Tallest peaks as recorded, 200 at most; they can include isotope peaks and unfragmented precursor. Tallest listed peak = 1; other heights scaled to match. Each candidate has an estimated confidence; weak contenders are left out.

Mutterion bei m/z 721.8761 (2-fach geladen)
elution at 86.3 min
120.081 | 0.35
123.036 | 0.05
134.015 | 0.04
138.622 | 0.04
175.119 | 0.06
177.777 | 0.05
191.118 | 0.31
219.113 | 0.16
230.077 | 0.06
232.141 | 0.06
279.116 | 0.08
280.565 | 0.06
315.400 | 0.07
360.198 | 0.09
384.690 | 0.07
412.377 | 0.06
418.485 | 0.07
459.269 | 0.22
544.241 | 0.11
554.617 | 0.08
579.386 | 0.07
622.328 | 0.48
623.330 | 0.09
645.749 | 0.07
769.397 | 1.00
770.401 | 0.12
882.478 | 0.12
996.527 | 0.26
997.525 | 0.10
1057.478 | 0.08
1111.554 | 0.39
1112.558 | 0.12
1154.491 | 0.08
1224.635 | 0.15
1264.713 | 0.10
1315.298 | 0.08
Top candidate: AFIDNLFYVQGR
Assignment confidence: 0.99
Modified residues: none | Monoisotopic mass: 1441.7354 Da | Source protein: Alpha-1,4 glucan phosphorylase (THSYN_21245, A0A2K8UCI9) | Residues: 33-44 | Neutral mass: 1441.738 Da | Residues whose order the peaks leave open: A1-F2
Fragment assignments:
175.119	y1
232.141	y2
360.198	y3
459.269	y4
622.328	y5
769.397	y6
882.478	y7
996.527	y8
1111.554	y9
1224.635	y10
219.113	b2
544.241	b5-NH3
191.118	a2
230.077	internal DN
120.081	imm(F)
623.330	y5+i
770.401	y6+i
997.525	y8+i
1112.558	y9+i

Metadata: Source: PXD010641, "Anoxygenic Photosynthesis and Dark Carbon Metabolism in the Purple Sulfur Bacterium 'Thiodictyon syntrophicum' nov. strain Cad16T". Organism of origin: Candidatus Thiodictyon syntrophicum str. Cad16. Sample details: strain: Cad16T; genome: GCA_002813775.1; material: cells from in situ dialysis bag culture; medium: autotrophic Pfennig's medium II; setting: Lake Cadagno chemocline, in situ. Proteolysis: trypsin. Spectra were acquired by HCD fragmentation; the instrument was Q Exactive.